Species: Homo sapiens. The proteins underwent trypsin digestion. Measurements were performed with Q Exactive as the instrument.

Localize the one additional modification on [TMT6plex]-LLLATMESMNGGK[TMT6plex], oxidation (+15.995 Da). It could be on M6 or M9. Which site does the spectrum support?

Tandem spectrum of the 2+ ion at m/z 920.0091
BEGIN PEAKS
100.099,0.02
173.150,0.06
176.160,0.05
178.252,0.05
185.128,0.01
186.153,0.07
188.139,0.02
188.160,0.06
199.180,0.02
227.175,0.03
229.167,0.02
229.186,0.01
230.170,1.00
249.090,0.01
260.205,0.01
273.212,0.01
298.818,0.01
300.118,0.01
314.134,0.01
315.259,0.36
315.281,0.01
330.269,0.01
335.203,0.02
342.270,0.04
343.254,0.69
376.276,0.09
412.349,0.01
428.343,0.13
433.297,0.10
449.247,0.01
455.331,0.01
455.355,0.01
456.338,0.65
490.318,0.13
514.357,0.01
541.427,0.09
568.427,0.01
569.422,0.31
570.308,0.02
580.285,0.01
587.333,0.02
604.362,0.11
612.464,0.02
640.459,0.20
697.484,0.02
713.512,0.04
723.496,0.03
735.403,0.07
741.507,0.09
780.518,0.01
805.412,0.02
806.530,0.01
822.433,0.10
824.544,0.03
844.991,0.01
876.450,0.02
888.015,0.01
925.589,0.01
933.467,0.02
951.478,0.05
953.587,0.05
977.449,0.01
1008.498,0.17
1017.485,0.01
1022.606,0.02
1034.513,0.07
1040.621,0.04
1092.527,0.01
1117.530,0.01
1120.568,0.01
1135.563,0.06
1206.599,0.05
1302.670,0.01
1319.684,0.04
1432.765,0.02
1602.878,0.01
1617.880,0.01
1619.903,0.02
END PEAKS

Checked against y5+ at 735.403, y6+ at 822.433 and y7+ at 951.478: M6 fits, no fit for M9. [TMT6plex]-LLLATM[Oxidation]ESMNGGK[TMT6plex], with M6 as the site.

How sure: 99%
Matched peaks: y1+ = 376.276, y2+ = 433.297, y3+ = 490.318, y4+ = 604.362, y5+ = 735.403, y6+ = 822.433, y7+ = 951.478, b1+ = 343.254, b2+ = 456.338, b3+ = 569.422, b4+ = 640.459, b5+ = 741.507, y4-NH3+ = 587.333, y6-NH3+ = 805.412, y7-H2O+ = 933.467, y8-CH4SO+ = 1034.513, y9-CH4SO+ = 1135.563, y10-CH4SO+ = 1206.599, y11-CH4SO+ = 1319.684, y12-CH4SO+ = 1432.765, b5-H2O+ = 723.496, b6-CH4SO+ = 824.544, b7-CH4SO+ = 953.587, b8-CH4SO+ = 1040.621, a1+ = 315.259, a2+ = 428.343, a3+ = 541.427, a4+ = 612.464, a5+ = 713.512, precursor-CH4SO++ = 888.015, int(LA) = 185.128, int(LL-CO) = 199.180, int(LL) = 227.175, int(TM[Oxidation]) = 249.090, cleaved tag = 230.170